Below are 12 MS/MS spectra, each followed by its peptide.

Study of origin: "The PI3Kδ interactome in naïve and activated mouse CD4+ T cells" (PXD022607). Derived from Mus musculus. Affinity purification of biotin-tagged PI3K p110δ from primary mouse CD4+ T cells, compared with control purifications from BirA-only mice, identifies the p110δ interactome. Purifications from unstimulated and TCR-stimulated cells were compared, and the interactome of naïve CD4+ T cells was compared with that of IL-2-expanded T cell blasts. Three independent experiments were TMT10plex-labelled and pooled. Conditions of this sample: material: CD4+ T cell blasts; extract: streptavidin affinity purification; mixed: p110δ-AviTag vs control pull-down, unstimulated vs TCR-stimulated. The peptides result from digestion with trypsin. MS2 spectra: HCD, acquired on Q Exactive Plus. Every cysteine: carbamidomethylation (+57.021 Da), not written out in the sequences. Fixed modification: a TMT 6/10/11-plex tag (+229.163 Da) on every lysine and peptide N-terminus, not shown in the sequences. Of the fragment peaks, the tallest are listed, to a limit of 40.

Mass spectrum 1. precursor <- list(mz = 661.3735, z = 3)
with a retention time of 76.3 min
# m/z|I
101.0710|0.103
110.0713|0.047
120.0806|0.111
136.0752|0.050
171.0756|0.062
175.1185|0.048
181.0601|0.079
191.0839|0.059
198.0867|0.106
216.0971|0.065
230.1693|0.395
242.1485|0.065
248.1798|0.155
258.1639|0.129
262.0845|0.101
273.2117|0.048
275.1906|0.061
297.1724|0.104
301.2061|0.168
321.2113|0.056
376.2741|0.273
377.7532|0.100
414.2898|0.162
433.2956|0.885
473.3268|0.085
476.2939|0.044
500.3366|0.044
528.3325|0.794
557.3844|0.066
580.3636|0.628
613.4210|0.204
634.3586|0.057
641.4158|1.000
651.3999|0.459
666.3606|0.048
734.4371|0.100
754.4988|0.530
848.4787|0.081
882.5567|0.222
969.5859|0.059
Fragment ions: {"101.0710": "imm(Q)", "120.0806": "imm(F)", "198.0867": "int(QS-H2O)", "216.0971": "int(QS)", "230.1693": "tag ion", "242.1485": "int(LQ)", "262.0845": "int(NM(ox))", "273.2117": "a1", "301.2061": "b1", "376.2741": "y1", "414.2898": "b2", "433.2956": "y2", "500.3366": "a3", "528.3325": "b3", "580.3636": "y3", "613.4210": "a4", "641.4158": "b4", "651.3999": "y4", "734.4371": "y5-CH4SO", "754.4988": "b5", "848.4787": "y6-CH4SO", "882.5567": "b6", "969.5859": "b7"}
Possible sequences: {"ALNILQSTNM(ox)AFGK": "almost certain, 99%"}
Share of listed intensity explained: 84%; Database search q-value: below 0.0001; Protein: Replication factor C subunit 5 (Rfc5, Q9D0F6); Organism: Mus musculus

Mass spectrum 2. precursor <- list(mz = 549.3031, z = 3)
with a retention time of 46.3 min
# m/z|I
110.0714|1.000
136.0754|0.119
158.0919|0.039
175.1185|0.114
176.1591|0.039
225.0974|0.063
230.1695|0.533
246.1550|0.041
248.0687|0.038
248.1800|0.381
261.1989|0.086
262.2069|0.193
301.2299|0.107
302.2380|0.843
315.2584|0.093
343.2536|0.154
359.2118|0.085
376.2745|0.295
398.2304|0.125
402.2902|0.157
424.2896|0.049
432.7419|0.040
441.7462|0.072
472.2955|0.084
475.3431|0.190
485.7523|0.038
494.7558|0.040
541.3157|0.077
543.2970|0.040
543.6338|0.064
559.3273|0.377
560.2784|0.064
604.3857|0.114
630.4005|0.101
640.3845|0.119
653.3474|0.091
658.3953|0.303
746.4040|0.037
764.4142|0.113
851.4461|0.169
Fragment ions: {"110.0714": "imm(H)", "225.0974": "int(HS)", "230.1695": "tag ion", "248.0687": "int(SC)", "359.2118": "b1", "376.2745": "y1", "398.2304": "b5^2+", "432.7419": "b6-H2O^2+", "441.7462": "b6^2+", "472.2955": "b2", "475.3431": "y2", "485.7523": "y6-H2O^2+", "494.7558": "y6^2+", "541.3157": "b3-H2O", "543.2970": "precursor-H2O^3+", "543.6338": "precursor-H2O^3+ M+1", "559.3273": "b3", "604.3857": "y3", "630.4005": "a4", "640.3845": "b4-H2O", "658.3953": "b4", "746.4040": "y4-H2O", "764.4142": "y4", "851.4461": "y5"}
Possible sequences: {"ELSVHSCEVK": "almost certain, 99%"}
Share of listed intensity explained: 62%; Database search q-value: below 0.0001; Protein: WD repeat-containing protein 11 (Wdr11, Q8K1X1); Organism: Mus musculus

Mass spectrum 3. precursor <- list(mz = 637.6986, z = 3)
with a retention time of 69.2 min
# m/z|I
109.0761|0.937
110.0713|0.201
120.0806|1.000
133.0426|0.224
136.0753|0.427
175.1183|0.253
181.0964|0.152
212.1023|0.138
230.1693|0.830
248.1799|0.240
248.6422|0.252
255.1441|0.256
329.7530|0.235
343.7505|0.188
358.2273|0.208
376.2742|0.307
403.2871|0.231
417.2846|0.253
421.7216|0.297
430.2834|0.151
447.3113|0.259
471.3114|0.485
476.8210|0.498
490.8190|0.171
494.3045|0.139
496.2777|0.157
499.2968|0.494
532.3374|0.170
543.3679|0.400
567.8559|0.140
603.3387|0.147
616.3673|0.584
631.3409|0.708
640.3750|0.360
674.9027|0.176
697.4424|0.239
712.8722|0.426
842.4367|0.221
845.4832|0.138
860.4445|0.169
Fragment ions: {"120.0806": "imm(F)", "175.1183": "y1", "230.1693": "tag ion", "255.1441": "y2-NH3", "343.7505": "b2^2+", "417.2846": "b3^2+", "490.8190": "b4^2+", "499.2968": "y5", "616.3673": "precursor-CH4SO^3+"}
Possible sequences: {"KVFFM(ox)AVDGVAPR": "highly likely, 90%"}
Share of listed intensity explained: 31%; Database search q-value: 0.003; Protein: 5'-3' exoribonuclease 1 (Xrn1, P97789); Organism: Mus musculus

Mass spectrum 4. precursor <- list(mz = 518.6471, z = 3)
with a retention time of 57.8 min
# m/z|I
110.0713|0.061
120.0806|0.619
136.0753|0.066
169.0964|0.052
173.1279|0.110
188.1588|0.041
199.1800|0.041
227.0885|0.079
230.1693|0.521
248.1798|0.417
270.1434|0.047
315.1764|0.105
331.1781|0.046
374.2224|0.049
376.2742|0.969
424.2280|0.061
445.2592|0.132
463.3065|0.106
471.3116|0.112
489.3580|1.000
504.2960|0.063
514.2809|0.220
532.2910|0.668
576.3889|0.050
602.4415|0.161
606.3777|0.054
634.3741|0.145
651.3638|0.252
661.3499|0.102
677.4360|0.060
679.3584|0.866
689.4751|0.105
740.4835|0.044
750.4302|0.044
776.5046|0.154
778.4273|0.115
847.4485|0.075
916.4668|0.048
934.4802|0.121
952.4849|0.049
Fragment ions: {"120.0806": "imm(F)", "230.1693": "tag ion", "374.2224": "b2", "376.2742": "y1", "445.2592": "b3", "489.3580": "y2", "504.2960": "a4", "514.2809": "b4-H2O", "532.2910": "b4", "602.4415": "y3", "634.3741": "y10^2+", "651.3638": "a5", "661.3499": "b5-H2O", "679.3584": "b5", "689.4751": "y4", "750.4302": "a6", "776.5046": "y5", "778.4273": "b6", "847.4485": "b7-H2O", "934.4802": "b8-H2O", "952.4849": "b8"}
Possible sequences: {"GSASFVSSLLK": "almost certain, 99%"}
Share of listed intensity explained: 80%; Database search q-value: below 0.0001; Protein: CDKN2A-interacting protein (Cdkn2aip, Q8BI72); Organism: Mus musculus

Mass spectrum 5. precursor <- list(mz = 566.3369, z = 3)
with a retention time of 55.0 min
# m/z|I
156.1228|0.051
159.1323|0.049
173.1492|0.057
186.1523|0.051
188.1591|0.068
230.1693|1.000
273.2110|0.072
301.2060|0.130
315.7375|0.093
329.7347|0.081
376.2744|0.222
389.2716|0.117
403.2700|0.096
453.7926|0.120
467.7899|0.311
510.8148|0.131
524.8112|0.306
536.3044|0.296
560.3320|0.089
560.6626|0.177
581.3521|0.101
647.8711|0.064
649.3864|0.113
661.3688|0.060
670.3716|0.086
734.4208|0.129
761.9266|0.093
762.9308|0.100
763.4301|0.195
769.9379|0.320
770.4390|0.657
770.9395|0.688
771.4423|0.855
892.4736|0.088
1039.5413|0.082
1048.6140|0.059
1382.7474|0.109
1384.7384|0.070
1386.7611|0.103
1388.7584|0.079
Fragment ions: {"230.1693": "tag ion", "273.2110": "a1", "301.2060": "b1", "329.7347": "b2^2+", "376.2744": "y1", "403.2700": "b3^2+", "467.7899": "b4^2+", "524.8112": "b5^2+", "536.3044": "y2", "560.3320": "precursor-H2O^3+", "560.6626": "precursor-NH3^3+", "581.3521": "b6^2+", "649.3864": "y3", "661.3688": "b7^2+", "763.4301": "y4", "892.4736": "y5", "1039.5413": "y6", "1048.6140": "b5"}
Possible sequences: {"AKFENLCK": "almost certain, 99%"}
Share of listed intensity explained: 46%; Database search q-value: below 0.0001; Protein: Heat shock protein HSP 90-beta (Hsp90ab1, P11499); Organism: Mus musculus

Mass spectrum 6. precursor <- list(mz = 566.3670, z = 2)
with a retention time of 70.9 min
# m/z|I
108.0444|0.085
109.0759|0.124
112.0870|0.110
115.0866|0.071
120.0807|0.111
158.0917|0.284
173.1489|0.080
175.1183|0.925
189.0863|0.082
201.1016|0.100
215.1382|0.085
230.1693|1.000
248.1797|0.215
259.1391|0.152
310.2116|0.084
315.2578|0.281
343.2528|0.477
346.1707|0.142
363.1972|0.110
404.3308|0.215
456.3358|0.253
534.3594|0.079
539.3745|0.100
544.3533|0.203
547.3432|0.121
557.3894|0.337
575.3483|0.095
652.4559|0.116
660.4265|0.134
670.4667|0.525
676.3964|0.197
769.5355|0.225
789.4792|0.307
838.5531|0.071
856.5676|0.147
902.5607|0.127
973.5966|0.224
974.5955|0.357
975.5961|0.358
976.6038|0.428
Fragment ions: {"112.0870": "imm(R-NH3)", "158.0917": "y1-NH3", "175.1183": "y1", "189.0863": "int(ST)", "215.1382": "int(LT)", "230.1693": "tag ion", "259.1391": "y2-NH3", "315.2578": "a1", "343.2528": "b1", "346.1707": "y3-NH3", "363.1972": "y3", "456.3358": "b2", "539.3745": "b3-H2O", "557.3894": "b3", "575.3483": "y5", "652.4559": "b4-H2O", "670.4667": "b4", "676.3964": "y6", "769.5355": "b5", "789.4792": "y7", "838.5531": "b6-H2O", "856.5676": "b6"}
Possible sequences: {"LLTLVSTR": "almost certain, 99%"}
Share of listed intensity explained: 66%; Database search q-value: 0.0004; Protein: Bromodomain adjacent to zinc finger domain protein 1A (Baz1a, O88379); Organism: Mus musculus

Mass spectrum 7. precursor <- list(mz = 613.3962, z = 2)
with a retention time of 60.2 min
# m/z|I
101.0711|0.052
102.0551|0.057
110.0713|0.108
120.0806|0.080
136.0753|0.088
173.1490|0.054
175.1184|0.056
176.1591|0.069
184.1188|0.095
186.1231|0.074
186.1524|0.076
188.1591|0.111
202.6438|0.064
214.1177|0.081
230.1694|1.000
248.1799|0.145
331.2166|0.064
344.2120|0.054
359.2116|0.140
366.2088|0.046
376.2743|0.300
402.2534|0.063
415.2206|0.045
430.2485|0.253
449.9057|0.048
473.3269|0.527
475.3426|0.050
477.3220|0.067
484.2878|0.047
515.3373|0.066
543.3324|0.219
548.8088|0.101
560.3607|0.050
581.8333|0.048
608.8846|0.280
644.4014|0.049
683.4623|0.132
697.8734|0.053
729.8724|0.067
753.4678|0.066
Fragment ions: {"102.0551": "imm(E)", "230.1694": "tag ion", "331.2166": "a1", "359.2116": "b1", "376.2743": "y1", "402.2534": "a2", "430.2485": "b2", "473.3269": "y2", "515.3373": "a3", "543.3324": "b3", "683.4623": "y4", "753.4678": "b5"}
Possible sequences: {"EALPLPK": "highly likely, 95%"}
Share of listed intensity explained: 57%

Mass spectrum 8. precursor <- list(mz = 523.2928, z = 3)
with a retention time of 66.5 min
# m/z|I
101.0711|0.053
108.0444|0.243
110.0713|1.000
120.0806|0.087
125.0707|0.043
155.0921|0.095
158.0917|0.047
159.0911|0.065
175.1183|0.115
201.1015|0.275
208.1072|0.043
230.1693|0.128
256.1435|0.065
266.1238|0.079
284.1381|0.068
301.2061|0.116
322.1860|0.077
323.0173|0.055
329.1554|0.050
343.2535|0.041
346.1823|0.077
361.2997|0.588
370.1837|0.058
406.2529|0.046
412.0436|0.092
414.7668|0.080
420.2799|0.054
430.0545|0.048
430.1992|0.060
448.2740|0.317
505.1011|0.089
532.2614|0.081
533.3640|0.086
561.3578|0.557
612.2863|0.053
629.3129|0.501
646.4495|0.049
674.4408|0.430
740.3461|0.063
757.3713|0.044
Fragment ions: {"101.0711": "imm(Q)", "110.0713": "imm(H)", "120.0806": "imm(F)", "158.0917": "y1-NH3", "159.0911": "imm(W)", "175.1183": "y1", "230.1693": "tag ion", "256.1435": "int(PW-CO)", "266.1238": "int(HQ)", "284.1381": "int(PW)", "301.2061": "b1", "329.1554": "y3-NH3", "346.1823": "y3", "406.2529": "b5^2+", "420.2799": "a2", "448.2740": "b2", "532.2614": "y4", "533.3640": "a3", "561.3578": "b3", "612.2863": "y5-NH3", "629.3129": "y5", "646.4495": "a4", "674.4408": "b4", "740.3461": "y6-NH3", "757.3713": "y6"}
Possible sequences: {"AFLLHQPWNGR": "almost certain, 99%"}
Share of listed intensity explained: 69%; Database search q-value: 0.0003; Protein: WD repeat-containing protein 11 (Wdr11, Q8K1X1); Organism: Mus musculus

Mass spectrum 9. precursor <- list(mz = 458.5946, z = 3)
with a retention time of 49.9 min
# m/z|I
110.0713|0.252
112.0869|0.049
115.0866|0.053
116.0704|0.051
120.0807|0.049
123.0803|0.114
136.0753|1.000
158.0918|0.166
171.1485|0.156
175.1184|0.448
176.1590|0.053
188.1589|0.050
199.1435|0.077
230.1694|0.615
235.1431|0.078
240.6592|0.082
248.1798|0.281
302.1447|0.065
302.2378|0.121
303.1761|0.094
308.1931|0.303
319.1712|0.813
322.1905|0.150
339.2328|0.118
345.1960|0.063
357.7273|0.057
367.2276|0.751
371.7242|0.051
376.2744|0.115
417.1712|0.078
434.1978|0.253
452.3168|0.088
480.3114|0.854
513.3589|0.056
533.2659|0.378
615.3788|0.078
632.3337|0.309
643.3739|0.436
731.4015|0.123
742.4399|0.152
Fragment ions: {"110.0713": "imm(H)", "112.0869": "imm(R-NH3)", "136.0753": "imm(Y)", "158.0918": "y1-NH3", "171.1485": "int(VV-CO)", "175.1184": "y1", "199.1435": "int(VV)", "230.1694": "tag ion", "240.6592": "b2^2+", "302.1447": "y3-NH3", "319.1712": "y3", "322.1905": "b3^2+", "339.2328": "a1", "367.2276": "b1", "371.7242": "b4^2+", "417.1712": "y4-NH3", "434.1978": "y4", "452.3168": "a2", "480.3114": "b2", "533.2659": "y5", "615.3788": "a3", "632.3337": "y6", "643.3739": "b3", "731.4015": "y7", "742.4399": "b4"}
Possible sequences: {"HLYVVVDGSR": "almost certain, 99%"}
Share of listed intensity explained: 83%; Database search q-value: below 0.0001; Protein: General transcription factor IIH subunit 2 (Gtf2h2, Q9JIB4); Organism: Mus musculus

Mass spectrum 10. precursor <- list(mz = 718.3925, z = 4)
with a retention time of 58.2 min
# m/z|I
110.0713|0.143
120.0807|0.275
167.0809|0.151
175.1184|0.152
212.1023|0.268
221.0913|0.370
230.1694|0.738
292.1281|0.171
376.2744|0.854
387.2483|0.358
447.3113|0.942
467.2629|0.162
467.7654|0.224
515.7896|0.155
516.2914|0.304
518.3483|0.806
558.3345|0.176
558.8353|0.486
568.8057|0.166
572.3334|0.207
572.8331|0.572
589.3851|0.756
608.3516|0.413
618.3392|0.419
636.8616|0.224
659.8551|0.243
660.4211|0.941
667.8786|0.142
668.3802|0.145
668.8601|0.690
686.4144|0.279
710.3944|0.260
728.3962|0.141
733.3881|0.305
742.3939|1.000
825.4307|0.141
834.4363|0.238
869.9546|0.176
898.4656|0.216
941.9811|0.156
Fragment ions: {"120.0807": "imm(F)", "230.1694": "tag ion", "376.2744": "y1", "447.3113": "y2", "467.2629": "b4-NH3^2+", "518.3483": "y3", "568.8057": "b6^2+", "589.3851": "y4", "618.3392": "b7^2+", "636.8616": "y12-H2O^2+", "659.8551": "b8-H2O^2+", "660.4211": "y5", "668.8601": "b8^2+", "733.3881": "b9-H2O^2+", "742.3939": "b9^2+", "825.4307": "b11-H2O^2+", "834.4363": "b11^2+", "869.9546": "b12^2+", "898.4656": "b13^2+", "941.9811": "b14^2+"}
Possible sequences: {"SM(ox)KEEGVTFPSAGSQTVAAAAK": "almost certain, 99%"}
Share of listed intensity explained: 65%; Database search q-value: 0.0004; Protein: Signal transducing adapter molecule 2 (Stam2, O88811); Organism: Mus musculus

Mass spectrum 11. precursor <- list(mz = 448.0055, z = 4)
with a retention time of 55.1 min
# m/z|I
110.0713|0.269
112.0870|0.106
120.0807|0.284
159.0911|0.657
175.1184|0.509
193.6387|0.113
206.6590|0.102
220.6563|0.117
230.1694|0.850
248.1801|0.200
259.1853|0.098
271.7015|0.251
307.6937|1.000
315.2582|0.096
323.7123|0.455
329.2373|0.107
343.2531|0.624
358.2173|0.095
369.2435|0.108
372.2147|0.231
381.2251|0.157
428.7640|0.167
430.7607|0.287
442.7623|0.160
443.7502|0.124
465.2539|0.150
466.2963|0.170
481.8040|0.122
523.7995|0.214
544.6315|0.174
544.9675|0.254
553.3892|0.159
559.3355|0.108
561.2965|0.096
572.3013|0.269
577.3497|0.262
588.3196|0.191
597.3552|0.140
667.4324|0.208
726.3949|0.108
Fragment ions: {"112.0870": "imm(R-NH3)", "159.0911": "imm(W)", "175.1184": "y1", "193.6387": "b1^2+", "230.1694": "tag ion", "307.6937": "b3^2+", "323.7123": "y3^2+", "372.2147": "b4^2+", "381.2251": "y4^2+", "430.7607": "y5^2+", "443.7502": "precursor-NH3^4+", "465.2539": "b5^2+", "523.7995": "y6^2+", "572.3013": "b7^2+", "588.3196": "y7^2+", "597.3552": "b3-NH3", "726.3949": "b4-NH3"}
Possible sequences: {"RLDEWVDKNR": "almost certain, 99%"}
Share of listed intensity explained: 57%; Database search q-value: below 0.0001; Protein: Histone acetyltransferase KAT8 (Kat8, Q9D1P2); Organism: Mus musculus

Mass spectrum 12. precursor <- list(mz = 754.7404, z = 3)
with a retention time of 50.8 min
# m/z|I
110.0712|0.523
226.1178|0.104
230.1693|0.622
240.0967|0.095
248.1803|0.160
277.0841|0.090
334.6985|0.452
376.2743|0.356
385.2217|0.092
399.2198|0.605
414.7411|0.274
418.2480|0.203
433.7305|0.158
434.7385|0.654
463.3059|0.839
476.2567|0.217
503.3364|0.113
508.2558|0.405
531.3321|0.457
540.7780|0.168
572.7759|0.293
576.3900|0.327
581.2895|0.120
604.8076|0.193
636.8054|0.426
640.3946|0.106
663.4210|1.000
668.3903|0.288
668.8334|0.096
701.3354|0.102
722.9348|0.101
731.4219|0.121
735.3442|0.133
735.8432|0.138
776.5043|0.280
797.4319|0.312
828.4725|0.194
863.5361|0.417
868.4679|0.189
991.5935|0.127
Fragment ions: {"110.0712": "imm(H)", "230.1693": "tag ion", "376.2743": "y1", "399.2198": "b5^2+", "414.7411": "y7^2+", "433.7305": "b6-H2O^2+", "463.3059": "y2", "531.3321": "a3", "731.4219": "y6", "797.4319": "b5", "828.4725": "y7"}
Possible sequences: {"EISHTSLPQPDPPGGGSK": "highly likely, 90%"}
Share of listed intensity explained: 39%; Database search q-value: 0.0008; Protein: Transcription factor 20 (Tcf20, Q9EPQ8); Organism: Mus musculus